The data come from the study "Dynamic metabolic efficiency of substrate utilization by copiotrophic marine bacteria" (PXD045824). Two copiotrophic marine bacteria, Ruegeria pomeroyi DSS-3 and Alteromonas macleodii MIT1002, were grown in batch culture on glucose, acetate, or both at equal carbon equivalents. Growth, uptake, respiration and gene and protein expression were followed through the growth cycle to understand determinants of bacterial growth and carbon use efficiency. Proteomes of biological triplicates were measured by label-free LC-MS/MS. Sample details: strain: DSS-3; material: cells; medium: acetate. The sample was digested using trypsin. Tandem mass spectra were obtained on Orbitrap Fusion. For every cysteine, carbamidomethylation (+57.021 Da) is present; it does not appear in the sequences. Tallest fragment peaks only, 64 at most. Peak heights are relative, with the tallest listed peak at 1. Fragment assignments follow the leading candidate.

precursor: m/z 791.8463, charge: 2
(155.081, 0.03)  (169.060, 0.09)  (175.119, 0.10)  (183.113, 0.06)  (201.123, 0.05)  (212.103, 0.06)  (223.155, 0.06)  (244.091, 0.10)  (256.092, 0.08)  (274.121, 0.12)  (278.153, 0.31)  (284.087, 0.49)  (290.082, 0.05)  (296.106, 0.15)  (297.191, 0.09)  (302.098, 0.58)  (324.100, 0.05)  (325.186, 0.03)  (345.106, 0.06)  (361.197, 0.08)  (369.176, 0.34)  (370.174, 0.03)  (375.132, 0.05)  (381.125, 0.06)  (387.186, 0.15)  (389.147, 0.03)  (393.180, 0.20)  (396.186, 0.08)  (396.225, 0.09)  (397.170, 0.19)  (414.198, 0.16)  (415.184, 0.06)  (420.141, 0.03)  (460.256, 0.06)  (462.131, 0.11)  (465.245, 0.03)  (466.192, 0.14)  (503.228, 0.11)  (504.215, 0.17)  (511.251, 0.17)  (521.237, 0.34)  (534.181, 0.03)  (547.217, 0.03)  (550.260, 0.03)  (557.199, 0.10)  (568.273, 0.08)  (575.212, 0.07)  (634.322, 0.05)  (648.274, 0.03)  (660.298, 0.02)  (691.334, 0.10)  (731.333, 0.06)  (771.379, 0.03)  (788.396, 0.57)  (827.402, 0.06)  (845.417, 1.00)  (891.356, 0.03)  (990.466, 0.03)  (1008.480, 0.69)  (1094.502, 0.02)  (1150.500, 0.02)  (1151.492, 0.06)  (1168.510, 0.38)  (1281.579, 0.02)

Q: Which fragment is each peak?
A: y2 +MK (278.153), y3 +D (393.180), y4 +Q (521.237), y5 +I (634.322), y7 +PG (788.396), y8 +G (845.417), y9 +Y (1008.480), y10 +C (1168.510), b3 +EGD (302.098), b4 +L (415.184), b5 +C (575.212), y4-H2O (503.228), y4-NH3 (504.215), y8-H2O (827.402), y9-H2O (990.466), y10-H2O (1150.500), y10-NH3 (1151.492), b2-H2O (169.060), b3-H2O (284.087), b4-H2O (397.170), b5-H2O (557.199), a4 (387.186), a5 (547.217), internal GP (155.081), internal GPG (212.103), internal QD (244.091), internal LC (274.121), internal CY-CO (296.106), internal CY (324.100), internal GPGI (325.186), internal QDM (375.132), internal CYG (381.125), internal DLC (389.147), internal PGIQ (396.225), internal GIQD (414.198), internal PGIQD (511.251)

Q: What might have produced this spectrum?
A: EGDLCYGPGIQDMK - 99%

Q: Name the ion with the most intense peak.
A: That peak, m/z 845.417, is y8: the last 8 residues (GPGIQDMK), charge 1+.

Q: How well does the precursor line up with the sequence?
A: The error is -1.4 ppm relative to the theoretical m/z of 791.8474.

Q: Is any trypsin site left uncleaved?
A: There are none.